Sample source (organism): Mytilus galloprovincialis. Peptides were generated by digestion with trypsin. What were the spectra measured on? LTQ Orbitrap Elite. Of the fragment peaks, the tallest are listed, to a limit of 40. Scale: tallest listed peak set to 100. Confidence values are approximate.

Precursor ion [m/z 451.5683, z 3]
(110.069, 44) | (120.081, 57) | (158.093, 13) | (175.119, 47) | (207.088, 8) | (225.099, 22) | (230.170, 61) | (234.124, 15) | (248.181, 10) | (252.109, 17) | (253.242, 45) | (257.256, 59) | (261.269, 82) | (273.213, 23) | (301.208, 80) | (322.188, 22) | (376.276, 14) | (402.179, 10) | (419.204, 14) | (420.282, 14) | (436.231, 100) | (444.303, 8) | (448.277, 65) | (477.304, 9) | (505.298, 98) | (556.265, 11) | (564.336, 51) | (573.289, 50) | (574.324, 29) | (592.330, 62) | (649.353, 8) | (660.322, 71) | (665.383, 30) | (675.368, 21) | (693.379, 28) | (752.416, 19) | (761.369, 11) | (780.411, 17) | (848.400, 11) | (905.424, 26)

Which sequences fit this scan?
[+229.1629]-AFGSTSHNFR
ID confidence: 0.99

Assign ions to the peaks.
436.231: y3
505.298: b3
301.208: b1
660.322: y5
448.277: b2
592.330: b4
230.170: tag ion
120.081: imm(F)
564.336: a4
573.289: y4
175.119: y1
110.069: imm(H)
665.383: a5
574.324: b4-H2O
693.379: b5
905.424: y8
273.213: a1
225.099: SH internal
322.188: y2
675.368: b5-H2O
752.416: a6
780.411: b6
252.109: HN internal
420.282: a2
419.204: y3-NH3
158.093: y1-NH3
556.265: y4-NH3
848.400: y7
761.369: y6
477.304: a3
207.088: SH-H2O internal